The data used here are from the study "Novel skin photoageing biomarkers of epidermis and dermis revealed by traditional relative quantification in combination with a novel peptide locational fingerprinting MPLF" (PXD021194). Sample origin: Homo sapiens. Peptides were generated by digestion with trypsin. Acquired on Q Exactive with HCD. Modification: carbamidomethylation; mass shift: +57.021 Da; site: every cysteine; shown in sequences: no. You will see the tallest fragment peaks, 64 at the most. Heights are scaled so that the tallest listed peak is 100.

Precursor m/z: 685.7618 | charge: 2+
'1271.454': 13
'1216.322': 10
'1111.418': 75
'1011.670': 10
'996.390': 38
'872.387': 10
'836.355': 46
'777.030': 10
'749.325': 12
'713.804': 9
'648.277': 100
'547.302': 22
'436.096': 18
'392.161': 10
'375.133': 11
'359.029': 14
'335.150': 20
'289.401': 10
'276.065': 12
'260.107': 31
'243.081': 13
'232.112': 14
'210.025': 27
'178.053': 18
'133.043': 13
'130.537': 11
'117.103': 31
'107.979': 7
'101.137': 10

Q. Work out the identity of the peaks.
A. 335.150 = y2 +CR, 648.277 = y5 +PSE, 749.325 = y6 +T, 836.355 = y7 +S, 996.390 = y8 +C, 1111.418 = y9 +D, 1271.454 = y10 +C, 260.107 = b2 +VC, 375.133 = b3 +D, 232.112 = a2, 276.065 = internal CD, 436.096 = internal CDC, 133.043 = Imm-C(cam)

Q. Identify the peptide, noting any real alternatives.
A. VCDCSTPSECR (99%)

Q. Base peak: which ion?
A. It is y5 at m/z 648.277: the last 5 residues (PSECR), charge 1+.